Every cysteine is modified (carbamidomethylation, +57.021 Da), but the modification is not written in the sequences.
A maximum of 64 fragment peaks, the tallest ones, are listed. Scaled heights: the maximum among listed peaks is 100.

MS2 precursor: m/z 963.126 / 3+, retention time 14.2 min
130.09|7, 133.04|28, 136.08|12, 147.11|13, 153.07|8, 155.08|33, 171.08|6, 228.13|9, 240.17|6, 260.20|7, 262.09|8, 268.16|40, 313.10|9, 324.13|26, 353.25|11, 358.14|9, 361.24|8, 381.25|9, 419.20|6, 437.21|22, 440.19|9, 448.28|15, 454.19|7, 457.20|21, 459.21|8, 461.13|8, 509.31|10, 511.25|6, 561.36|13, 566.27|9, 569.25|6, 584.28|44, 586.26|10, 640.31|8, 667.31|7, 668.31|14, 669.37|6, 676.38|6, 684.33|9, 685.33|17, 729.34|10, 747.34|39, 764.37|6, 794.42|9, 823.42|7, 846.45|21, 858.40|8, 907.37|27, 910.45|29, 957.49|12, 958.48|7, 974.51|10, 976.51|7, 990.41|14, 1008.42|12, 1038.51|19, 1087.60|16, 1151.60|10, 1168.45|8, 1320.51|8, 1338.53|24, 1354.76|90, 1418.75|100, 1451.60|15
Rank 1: EGHLFYCTCSTLPGLLQSM[+15.9949]DLSTLK
Conf.: confident, 99%
PTMs: oxidation on M19; Formula: C125H199N31O41S3; Share of listed intensity explained: 77%; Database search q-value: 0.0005; Order taken from the database: E1-H3, S10-L12, P13-L15
Fragment ions:
| m/z | ion |
|---|---|
| 1418.75 | y13 |
| 1354.76 | y13-CH4SO |
| 584.28 | b5 |
| 268.16 | int LPG |
| 747.34 | b6 |
| 155.08 | int PG |
| 910.45 | y8 |
| 133.04 | imm(C(cam)) |
| 907.37 | b7 |
| 324.13 | b3 |
| 1338.53 | b11-H2O |
| 437.21 | b4 |
| 846.45 | y8-CH4SO |
| 1038.51 | y9 |
| 1087.60 | y10-CH4SO |
| 448.28 | y4 |
| 1451.60 | b12-H2O |
| 990.41 | b8-H2O |
| 147.11 | y1 |
| 561.36 | y5 |
| 1008.42 | b8 |
| 136.08 | imm(Y) |
| 974.51 | y9-CH4SO |
| 509.31 | int PGLLQ |
| 1151.60 | y10 |
| 729.34 | b6-H2O |
| 566.27 | b5-H2O |
| 381.25 | int LPGL |
| 262.09 | int CT |
| 1168.45 | b9 |
| 361.24 | y3 |
| 130.09 | y1-NH3 |
| 823.42 | y7 |
| 454.19 | b7^2 |
| 260.20 | y2 |
| 511.25 | y9-NH3^2 |
| 419.20 | b4-H2O |
| 676.38 | y6 |

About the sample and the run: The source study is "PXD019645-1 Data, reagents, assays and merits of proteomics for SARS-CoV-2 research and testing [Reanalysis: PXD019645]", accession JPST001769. Cleaved with trypsin. Acquisition instrument: Orbitrap Fusion Lumos.